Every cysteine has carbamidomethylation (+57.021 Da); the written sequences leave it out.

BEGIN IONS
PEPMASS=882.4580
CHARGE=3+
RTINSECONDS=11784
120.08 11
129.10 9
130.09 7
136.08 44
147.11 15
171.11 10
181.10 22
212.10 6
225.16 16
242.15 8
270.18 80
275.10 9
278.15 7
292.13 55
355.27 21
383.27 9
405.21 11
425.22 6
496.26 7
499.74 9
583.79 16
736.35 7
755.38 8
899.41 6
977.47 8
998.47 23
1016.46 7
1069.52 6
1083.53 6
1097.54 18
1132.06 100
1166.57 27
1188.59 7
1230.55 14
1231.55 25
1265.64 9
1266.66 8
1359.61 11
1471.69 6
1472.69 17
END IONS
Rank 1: LGVIPNVEGRVMDVPGLYCSGWVK (strong)
Modifications: only the fixed ones
Elemental formula: C119H189N31O33S2
Error: +0.6 ppm
Matched intensity: 56%
Protein match: NADPH:adrenodoxin oxidoreductase, mitochondrial (FDXR, P22570)
Location: 377-400
Observed mass: 2644.352 Da
Order not shown by the fragments: L1-G2, N6-D13, G16-L17, C19-V23
Explained peaks: 129.10 = y1-H2O | 130.09 = y1-NH3 | 136.08 = Y immonium | 147.11 = y1 | 171.11 = b2 | 212.10 = internal PN | 270.18 = b3 | 355.27 = a4 | 383.27 = b4 | 583.79 = y10(2+) | 736.35 = y6 | 899.41 = y7 | 1069.52 = y9 | 1083.53 = y19(2+) | 1132.06 = y20(2+) | 1166.57 = y10 | 1188.59 = y21(2+) | 1265.64 = y11

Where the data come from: The specimen is from Homo sapiens. Sample details: method: Q Exactive, LC-MS/MS. enzyme=trypsin. Fragmented using HCD.